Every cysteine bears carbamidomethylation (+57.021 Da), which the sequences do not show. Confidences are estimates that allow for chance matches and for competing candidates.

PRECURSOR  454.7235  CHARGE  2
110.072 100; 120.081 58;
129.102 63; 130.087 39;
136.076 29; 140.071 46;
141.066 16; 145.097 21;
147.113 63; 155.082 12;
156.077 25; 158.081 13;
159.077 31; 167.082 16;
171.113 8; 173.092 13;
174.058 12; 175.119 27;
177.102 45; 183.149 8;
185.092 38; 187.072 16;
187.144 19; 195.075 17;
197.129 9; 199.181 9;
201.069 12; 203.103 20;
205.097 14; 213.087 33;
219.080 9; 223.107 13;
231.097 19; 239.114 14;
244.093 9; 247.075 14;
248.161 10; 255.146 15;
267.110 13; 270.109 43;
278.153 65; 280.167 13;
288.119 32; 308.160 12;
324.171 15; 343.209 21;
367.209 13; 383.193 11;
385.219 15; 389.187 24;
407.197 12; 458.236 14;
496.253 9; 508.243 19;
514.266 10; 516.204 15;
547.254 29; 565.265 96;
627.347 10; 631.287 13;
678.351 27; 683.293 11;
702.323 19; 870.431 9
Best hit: ETLGTEMK, probability 99%
Precursor error: +0.4 ppm | Intensity explained: 40% | Backbone bonds with an ion: 6 of 7 | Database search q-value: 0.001 | Stretches of unproven order: E1-T2
Interpreted peaks: 129.102 -> y1-H2O, 130.087 -> y1-NH3, 147.113 -> y1, 203.103 -> a2, 213.087 -> b2-H2O, 231.097 -> b2, 270.109 -> internal GTE-H2O, 278.153 -> y2, 288.119 -> internal GTE, 383.193 -> b4-H2O, 389.187 -> y3-H2O, 407.197 -> y3, 508.243 -> y4, 547.254 -> y5-H2O, 565.265 -> y5, 678.351 -> y6

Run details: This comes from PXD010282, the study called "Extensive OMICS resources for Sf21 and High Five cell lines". The study's record names Spodoptera frugiperda and Trichoplusia ni. Sample details: strain: Sf21; material: cells; extract: tryptic peptides, high pH reversed-phase prefractionated; method: MaxQuant Andromeda peak list, HCD FTMS. Proteins were proteolysed with trypsin. Note that fragments of known charge are reported as if singly charged.